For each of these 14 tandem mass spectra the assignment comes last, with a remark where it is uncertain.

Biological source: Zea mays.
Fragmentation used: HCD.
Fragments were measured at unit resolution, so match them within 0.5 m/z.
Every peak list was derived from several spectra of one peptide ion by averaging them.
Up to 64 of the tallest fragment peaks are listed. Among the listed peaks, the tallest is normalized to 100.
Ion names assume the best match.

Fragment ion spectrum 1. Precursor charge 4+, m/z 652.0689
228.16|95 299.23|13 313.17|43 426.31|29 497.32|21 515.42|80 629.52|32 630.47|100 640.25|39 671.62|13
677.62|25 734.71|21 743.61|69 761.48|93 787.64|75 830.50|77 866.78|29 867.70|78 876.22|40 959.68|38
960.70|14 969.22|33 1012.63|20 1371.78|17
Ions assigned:
y4: 515.42
y5: 630.47
y6: 761.48
y8: 1012.63
y11(2+): 629.52
y12: 1371.78
y13(2+): 743.61
y15(2+): 876.22
b2: 228.16
b6: 671.62
y4-H2O: 497.32
y13-H2O(2+): 734.71
b4-H2O: 426.31
y12-H2O(2+) or y18-H2O(3+): 677.62
Assignment: VQESNLALQHNNASSNHMDVLQR (very likely, 90%)

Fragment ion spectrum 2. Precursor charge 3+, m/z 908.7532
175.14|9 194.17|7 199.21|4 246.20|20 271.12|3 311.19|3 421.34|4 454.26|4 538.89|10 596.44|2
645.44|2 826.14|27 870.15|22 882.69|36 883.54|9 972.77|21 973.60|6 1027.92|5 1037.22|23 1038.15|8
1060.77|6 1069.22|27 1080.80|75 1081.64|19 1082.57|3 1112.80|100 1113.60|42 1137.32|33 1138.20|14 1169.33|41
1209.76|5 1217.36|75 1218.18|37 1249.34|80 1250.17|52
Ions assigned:
y1: 175.14
y3: 421.34
y8(2+): 538.89
y9(2+): 596.44
y14(2+): 826.14
y15(2+): 882.69
y18(2+): 1069.22
y19(2+): 1112.80
y20(2+): 1169.33
y21(2+): 1249.34
y22-H2O(3+) or y22-NH3(3+): 870.15
Assignment: VQC[Carbamidomethyl]LSEEDIASAETDLERQEM[Oxidation]VR (very likely, 90%)

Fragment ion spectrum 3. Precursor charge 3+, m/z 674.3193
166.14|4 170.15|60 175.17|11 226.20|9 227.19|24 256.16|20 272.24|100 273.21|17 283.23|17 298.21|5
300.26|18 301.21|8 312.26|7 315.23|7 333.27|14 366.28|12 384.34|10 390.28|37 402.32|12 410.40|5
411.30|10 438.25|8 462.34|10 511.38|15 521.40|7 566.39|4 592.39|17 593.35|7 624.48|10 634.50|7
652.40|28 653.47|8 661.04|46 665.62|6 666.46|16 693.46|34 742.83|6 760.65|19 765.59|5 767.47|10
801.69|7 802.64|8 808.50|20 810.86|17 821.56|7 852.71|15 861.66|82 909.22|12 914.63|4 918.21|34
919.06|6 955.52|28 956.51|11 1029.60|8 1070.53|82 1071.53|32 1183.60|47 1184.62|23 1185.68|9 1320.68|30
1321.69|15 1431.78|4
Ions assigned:
y3: 333.27
y4: 390.28
y6: 592.39
y7: 693.46
y8: 808.50
y9: 955.52
y10: 1070.53
y11: 1183.60
y12: 1320.68
y12(2+): 661.04
y14(2+): 760.65
y15(2+): 810.86
y16(2+): 861.66
y17(2+): 918.21
b2: 300.26
y3-H2O: 315.23
y13-NH3: 1431.78
y16-H2O(2+): 852.71
y17-H2O(2+): 909.22
b2-NH3: 283.23
b7-NH3: 821.56
a2: 272.24
y6 iso1: 593.35
y9 iso1: 956.51
y10 iso1: 1071.53
y11 iso1: 1184.62
y12 iso1: 1321.69
Assignment: WLTTAQHIDFDTMAGADK (near certain, 99%)

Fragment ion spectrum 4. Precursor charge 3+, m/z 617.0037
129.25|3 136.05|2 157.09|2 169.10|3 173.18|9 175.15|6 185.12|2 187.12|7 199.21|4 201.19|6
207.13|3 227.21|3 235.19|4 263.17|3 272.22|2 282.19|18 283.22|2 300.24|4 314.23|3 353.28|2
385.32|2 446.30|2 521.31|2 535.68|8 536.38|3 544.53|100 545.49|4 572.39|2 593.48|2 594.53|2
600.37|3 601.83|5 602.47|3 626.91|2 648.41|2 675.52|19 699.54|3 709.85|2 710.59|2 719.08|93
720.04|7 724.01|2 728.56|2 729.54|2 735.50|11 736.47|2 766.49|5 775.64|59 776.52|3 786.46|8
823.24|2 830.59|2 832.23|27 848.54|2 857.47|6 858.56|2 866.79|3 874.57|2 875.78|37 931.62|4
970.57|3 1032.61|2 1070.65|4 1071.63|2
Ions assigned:
y1: 175.15
y7: 735.50
y8(2+): 446.30
y10(2+): 544.53
y11(2+): 601.83
y12(2+): 675.52
y13(2+): 719.08
y14(2+): 775.64
y15(2+): 832.23
y16(2+): 875.78
b2: 187.12
b3: 300.24
b2-H2O: 169.10
b3-H2O: 282.19
a3: 272.22
y7 iso1: 736.47
Assignment: VSLLSFDPVRPSAASFR (near certain, 99%)

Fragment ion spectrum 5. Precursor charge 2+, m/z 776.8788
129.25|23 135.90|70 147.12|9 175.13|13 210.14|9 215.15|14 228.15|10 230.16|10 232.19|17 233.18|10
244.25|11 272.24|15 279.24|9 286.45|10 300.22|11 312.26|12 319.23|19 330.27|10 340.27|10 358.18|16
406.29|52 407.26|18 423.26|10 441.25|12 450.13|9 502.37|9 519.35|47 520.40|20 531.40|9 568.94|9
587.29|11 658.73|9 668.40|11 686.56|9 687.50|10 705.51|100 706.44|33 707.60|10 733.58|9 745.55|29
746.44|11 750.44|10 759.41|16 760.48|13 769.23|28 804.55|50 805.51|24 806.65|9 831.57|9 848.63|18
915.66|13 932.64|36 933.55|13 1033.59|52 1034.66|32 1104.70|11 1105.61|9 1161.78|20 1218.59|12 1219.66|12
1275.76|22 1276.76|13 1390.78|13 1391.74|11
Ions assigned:
y1: 175.13
y2: 232.19
y3: 319.23
y4: 406.29
y5: 519.35
y6: 705.51
y7: 804.55
y8: 932.64
y9: 1033.59
y10: 1104.70
y11: 1161.78
y12: 1218.59
y13: 1275.76
b9: 848.63
y2-NH3: 215.15
y6-H2O: 687.50
y8-NH3: 915.66
b9-NH3: 831.57
b6-H2O or y5-NH3: 502.37
y4 iso1: 407.26
y6 iso1: 706.44
y7 iso1: 805.51
y8 iso1: 933.55
y10 iso1: 1105.61
y12 iso1: 1219.66
y13 iso1: 1276.76
Assignment: YNGGGATQVWLSSGR (near certain, 99%)

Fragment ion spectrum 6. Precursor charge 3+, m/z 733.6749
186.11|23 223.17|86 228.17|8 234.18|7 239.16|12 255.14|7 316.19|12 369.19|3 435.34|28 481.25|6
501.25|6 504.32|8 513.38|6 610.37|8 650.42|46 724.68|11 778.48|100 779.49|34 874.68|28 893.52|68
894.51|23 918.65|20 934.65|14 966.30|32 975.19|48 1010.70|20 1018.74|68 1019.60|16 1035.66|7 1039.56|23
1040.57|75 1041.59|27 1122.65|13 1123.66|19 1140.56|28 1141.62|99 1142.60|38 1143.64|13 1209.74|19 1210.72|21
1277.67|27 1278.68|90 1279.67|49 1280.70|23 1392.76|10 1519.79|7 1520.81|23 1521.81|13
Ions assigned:
y3: 435.34
y5: 650.42
y6: 778.48
y7: 893.52
y8: 1040.57
y9: 1141.62
y10: 1278.68
y12: 1520.81
y14(2+): 874.68
y16(2+): 975.19
y17(2+): 1018.74
y2-NH3: 255.14
b2-NH3: 234.18
a2: 223.17
y6 iso1: 779.49
y7 iso1: 894.51
y8 iso1: 1041.59
y9 iso1: 1142.60
y10 iso1: 1279.67
y12 iso1: 1521.81
Assignment: YSNSNIEIHTFN[Deamidated]QSQYPR (toss-up, 60%); YSNSNIEIHTFNQ[Deamidated]SQYPR (long shot, 30%)
The doubt is over which residue is modified.

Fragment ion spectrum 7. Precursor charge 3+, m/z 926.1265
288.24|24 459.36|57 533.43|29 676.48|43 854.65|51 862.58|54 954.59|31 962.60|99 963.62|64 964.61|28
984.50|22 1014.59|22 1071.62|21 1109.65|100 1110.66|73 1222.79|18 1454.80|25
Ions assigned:
y4: 459.36
y8: 962.60
y9: 1109.65
y10: 1222.79
b7: 954.59
y15-H2O(2+): 854.65
y8 iso1: 963.62
y9 iso1: 1110.66
Assignment: YYLLMNRPEASDTLFTWTDLQAK (toss-up, 60%)

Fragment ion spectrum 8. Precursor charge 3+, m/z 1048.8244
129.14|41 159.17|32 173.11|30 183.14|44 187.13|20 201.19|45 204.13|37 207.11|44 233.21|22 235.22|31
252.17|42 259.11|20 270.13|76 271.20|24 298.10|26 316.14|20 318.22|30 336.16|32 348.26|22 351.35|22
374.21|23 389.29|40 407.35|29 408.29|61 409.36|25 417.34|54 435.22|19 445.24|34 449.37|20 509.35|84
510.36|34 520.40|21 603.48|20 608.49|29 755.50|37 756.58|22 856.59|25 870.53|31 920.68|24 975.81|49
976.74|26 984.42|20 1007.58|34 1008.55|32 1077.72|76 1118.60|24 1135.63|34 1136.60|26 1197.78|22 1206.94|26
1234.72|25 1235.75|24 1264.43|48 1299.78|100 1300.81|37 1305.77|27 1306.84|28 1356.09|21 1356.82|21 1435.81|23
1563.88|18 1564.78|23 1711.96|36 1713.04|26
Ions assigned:
y2: 204.13
y3: 351.35
y4: 408.29
y5: 509.35
y6: 608.49
y7: 755.50
y8: 870.53
y9: 1007.58
y10: 1135.63
y11: 1234.72
y12: 1305.77
y14: 1563.88
y17(2+): 984.42
y23(2+): 1356.09
b2: 201.19
b4: 435.22
b15(2+): 920.68
y1-H2O: 129.14
y2-NH3: 187.13
y10-NH3: 1118.60
b2-H2O: 183.14
b13-NH3: 1564.78
a2: 173.11
a4: 407.35
a5: 520.40
immonium W: 159.17
y5 iso1: 510.36
y7 iso1: 756.58
y10 iso1: 1136.60
y11 iso1: 1235.75
Assignment: VTSFIADEEWQQFEEAVQHDFVTGFGK (near certain, 99%)

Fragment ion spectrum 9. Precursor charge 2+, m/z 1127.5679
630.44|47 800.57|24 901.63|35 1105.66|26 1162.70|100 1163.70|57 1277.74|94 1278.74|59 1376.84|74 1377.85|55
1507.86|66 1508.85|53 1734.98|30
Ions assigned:
y5: 630.44
y7: 800.57
y8: 901.63
y10: 1105.66
y11: 1162.70
y12: 1277.74
y13: 1376.84
y14: 1507.86
y16: 1734.98
y11 iso1: 1163.70
y12 iso1: 1278.74
y13 iso1: 1377.85
y14 iso1: 1508.85
Assignment: YVSAVNLMVDGGFTAVNNNLR (very likely, 90%)

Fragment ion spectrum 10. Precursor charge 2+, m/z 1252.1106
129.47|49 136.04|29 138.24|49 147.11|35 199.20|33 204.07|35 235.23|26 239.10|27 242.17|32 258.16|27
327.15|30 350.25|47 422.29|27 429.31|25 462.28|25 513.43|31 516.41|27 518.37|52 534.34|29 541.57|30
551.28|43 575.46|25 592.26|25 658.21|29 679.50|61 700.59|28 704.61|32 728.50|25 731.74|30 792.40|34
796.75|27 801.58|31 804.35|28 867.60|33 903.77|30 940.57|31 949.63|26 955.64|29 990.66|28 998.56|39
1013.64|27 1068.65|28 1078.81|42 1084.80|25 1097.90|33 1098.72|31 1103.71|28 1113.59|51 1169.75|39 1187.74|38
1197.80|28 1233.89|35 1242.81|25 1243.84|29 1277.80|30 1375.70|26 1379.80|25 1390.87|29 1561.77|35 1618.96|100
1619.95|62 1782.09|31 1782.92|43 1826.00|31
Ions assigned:
y1: 147.11
y3: 422.29
y4: 551.28
y5: 679.50
y6: 792.40
y7: 955.64
y9: 1113.59
y13: 1561.77
y14: 1618.96
y15: 1782.09
y17(2+): 998.56
b3: 350.25
b13: 1390.87
y2-NH3: 258.16
y4-NH3: 534.34
y19-H2O(2+): 1068.65
b6-NH3: 592.26
y14 iso1: 1619.95
Assignment: YEGASTLYGPHTLSAYIQEFQK (near certain, 99%)

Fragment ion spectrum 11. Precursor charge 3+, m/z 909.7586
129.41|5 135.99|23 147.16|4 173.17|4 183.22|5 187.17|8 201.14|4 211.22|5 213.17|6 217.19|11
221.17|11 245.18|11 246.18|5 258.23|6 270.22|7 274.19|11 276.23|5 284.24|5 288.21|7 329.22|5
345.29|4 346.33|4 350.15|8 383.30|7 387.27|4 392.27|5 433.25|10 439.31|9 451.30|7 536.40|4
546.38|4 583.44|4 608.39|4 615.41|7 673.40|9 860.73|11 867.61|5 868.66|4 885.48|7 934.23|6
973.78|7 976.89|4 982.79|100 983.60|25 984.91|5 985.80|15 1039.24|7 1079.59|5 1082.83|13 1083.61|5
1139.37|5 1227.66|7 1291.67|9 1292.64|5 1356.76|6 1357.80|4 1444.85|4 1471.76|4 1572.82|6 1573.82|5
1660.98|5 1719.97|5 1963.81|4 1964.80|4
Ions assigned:
y1: 147.16
y2: 276.23
y3: 439.31
y5: 673.40
y7: 885.48
y9: 1227.66
y10: 1356.76
y11: 1471.76
y12: 1572.82
y13: 1719.97
y13(2+): 860.73
y14(2+): 934.23
y15(2+): 982.79
y16(2+): 1039.24
y17(2+): 1082.83
y18(2+): 1139.37
b2: 221.17
b3: 350.15
b4: 451.30
y2-H2O: 258.23
b4-H2O: 433.25
b4-H2O(2+): 217.19
b5-H2O: 546.38
a5: 536.40
y10 iso1: 1357.80
y12 iso1: 1573.82
Assignment: YGETISIPFFTDEWRPDSFYEK (near certain, 99%)

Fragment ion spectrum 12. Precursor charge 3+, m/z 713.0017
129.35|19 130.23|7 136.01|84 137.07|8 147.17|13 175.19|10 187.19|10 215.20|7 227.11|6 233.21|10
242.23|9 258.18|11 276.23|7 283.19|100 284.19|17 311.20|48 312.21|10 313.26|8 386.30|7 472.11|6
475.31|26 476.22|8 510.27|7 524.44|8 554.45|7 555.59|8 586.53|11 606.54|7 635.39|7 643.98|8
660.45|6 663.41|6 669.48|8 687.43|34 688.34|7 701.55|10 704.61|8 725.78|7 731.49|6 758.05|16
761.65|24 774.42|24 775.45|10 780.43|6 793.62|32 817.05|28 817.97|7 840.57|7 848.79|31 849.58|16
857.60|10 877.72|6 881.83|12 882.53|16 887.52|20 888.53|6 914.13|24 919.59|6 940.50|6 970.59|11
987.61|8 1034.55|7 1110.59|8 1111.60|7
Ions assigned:
y1: 147.17
y2: 276.23
y4: 475.31
y6: 687.43
y7: 774.42
y8: 887.52
y9: 1034.55
y10(2+): 586.53
y11(2+): 643.98
y12(2+): 701.55
y13(2+): 758.05
y14(2+): 793.62
y15(2+): 857.60
y16(2+): 914.13
b2: 311.20
y2-H2O: 258.18
y3-H2O: 386.30
a2: 283.19
immonium Y: 136.01
y4 iso1: 476.22
y6 iso1: 688.34
y7 iso1: 775.45
y8 iso1: 888.53
Assignment: YFIQALDDHM[Oxidation]LSPDAQEK (near certain, 99%)

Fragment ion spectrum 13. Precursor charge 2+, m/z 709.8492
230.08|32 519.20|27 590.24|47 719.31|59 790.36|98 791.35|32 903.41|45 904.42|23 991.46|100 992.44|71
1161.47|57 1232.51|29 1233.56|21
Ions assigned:
y5: 519.20
y6: 590.24
y7: 719.31
y8: 790.36
y9: 903.41
y11: 1161.47
y12: 1232.51
a2: 230.08
y8 iso1: 791.35
y9 iso1: 904.42
y12 iso1: 1233.56
Assignment: WAEELAEAGSSLR (near certain, 99%)

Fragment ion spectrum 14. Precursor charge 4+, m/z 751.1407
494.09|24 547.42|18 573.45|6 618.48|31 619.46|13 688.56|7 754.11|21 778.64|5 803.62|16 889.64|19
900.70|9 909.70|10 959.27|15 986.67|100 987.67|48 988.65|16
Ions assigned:
y5: 547.42
y6: 618.48
y9: 889.64
y10: 986.67
y10(2+): 494.09
b19(2+): 959.27
y10 iso1: 987.67
Assignment: VPTIILGM[Oxidation]DVSHGSPGHSDVPSIAAVVSSR (toss-up, 60%)